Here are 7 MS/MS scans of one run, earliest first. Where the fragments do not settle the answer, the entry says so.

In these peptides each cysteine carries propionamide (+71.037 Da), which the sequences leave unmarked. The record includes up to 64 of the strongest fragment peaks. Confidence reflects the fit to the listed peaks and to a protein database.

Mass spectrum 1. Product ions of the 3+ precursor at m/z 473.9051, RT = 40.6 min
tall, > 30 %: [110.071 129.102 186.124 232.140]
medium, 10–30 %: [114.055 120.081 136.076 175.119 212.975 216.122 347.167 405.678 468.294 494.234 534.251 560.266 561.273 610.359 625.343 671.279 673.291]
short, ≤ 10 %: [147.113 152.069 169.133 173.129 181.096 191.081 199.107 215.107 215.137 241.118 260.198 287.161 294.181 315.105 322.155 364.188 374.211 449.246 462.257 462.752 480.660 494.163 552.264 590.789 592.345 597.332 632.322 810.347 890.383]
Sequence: KKNPEQDSVSMR isolated at M+1 (very weak); KYNSDKSSTYVK (very weak)
Another sequence also explains some of the peaks.
Fragment ions (best match):
129.102  b2^2+
175.119  y1
186.124  b3^2+
468.294  b4
597.332  b5

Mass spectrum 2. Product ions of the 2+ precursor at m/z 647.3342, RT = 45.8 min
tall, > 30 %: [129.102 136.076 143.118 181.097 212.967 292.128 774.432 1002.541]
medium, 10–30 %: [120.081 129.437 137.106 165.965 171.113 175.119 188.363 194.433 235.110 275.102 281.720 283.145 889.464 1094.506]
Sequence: YQLDPTASISAK (strong)
Fragment ions:
129.102  y1-H2O
136.076  imm Y
275.102  b2-NH3
292.128  b2
774.432  y8
889.464  y9
1002.541  y10

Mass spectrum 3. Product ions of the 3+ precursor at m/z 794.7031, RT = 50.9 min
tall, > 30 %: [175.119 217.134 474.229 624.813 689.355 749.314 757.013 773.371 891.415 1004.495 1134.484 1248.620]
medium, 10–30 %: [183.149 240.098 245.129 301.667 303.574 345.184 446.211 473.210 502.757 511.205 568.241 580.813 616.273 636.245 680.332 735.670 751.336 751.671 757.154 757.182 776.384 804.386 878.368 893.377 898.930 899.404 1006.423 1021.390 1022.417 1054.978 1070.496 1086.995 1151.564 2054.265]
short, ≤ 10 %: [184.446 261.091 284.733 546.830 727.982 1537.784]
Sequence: IPM[+15.9949]DIM[+31.9898]EQQPFLSDSKPSDR (strong)
Fragment ions:
175.119  y1
183.149  a2
217.134  int PF-CO
245.129  int PF
301.667  y5^2+
345.184  y6^2+
446.211  y8^2+
473.210  b4
474.229  y4
502.757  y9^2+
624.813  y11^2+
680.332  y12-NH3^2+
689.355  y6
749.314  b6
757.013  y19^3+
773.371  parent-CH4SO^3+
804.386  y7
878.368  b7
891.415  y8
1004.495  y9
1006.423  b8
1134.484  b9
1151.564  y10
1248.620  y11

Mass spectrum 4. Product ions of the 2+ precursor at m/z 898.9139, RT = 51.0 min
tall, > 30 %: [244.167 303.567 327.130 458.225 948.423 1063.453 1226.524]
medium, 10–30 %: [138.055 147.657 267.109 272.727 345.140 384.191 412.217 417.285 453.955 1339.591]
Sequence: unassigned

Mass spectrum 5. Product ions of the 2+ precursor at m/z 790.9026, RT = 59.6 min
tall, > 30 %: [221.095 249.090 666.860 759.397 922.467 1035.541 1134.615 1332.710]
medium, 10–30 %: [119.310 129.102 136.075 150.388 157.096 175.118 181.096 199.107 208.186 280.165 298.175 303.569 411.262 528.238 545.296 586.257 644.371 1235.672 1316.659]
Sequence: M[+15.9949]TPTVLYDVQELR (very strong)
Fragment ions:
136.075  imm Y
175.118  y1
181.096  int TP-H2O
199.107  int TP
221.095  a2
249.090  b2
280.165  int PTV-H2O
298.175  int PTV
411.262  int PTVL
644.371  y5
666.860  y11^2+
759.397  y6
922.467  y7
1035.541  y8
1134.615  y9
1332.710  y11

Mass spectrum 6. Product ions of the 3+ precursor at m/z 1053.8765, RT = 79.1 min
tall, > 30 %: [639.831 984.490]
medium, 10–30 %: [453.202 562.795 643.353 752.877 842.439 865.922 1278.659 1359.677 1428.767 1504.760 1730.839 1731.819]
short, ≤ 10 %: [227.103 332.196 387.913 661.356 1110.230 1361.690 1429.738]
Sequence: LAFLPPEPTYSLVPEPEPGPGGAGAAPSGNLR isolated at M+1 (weak)
Fragment ions:
227.103  int PE
332.196  b3
562.795  y13^2+
639.831  y15^2+
643.353  y6
661.356  int PTYSLV
752.877  y17^2+
842.439  y9
865.922  y19^2+
1278.659  y15
1428.767  b13
1504.760  y17
1730.839  y19

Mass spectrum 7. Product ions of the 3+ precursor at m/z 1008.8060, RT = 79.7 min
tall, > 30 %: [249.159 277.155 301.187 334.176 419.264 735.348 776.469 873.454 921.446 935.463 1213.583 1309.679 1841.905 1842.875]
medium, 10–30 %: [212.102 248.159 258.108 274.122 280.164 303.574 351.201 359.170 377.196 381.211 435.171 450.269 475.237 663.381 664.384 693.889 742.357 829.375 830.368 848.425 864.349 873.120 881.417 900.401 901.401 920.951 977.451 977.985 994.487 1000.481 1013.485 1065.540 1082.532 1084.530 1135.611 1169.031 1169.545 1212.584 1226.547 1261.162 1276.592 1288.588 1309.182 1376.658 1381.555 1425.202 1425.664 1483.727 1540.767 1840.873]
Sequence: YLGIPGDKEYCISSDDLFSLPYCPGK isolated at M+2 (strong)
Fragment ions:
249.159  a2
277.155  b2
301.187  y3
334.176  b3
435.171  int PYC
475.237  y4
735.348  y6
848.425  y7
935.463  y8
1082.532  y9
1288.588  y22^2+
1425.664  y12

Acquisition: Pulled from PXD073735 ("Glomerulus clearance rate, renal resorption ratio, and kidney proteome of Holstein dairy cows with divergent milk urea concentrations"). The sample material stems from Bos taurus. Sample conditions: strain: German Holstein; material: kidney cortex and medulla; medium: total mixed ration, 15% crude protein. Protease: trypsin. Recorded on Q Exactive HF.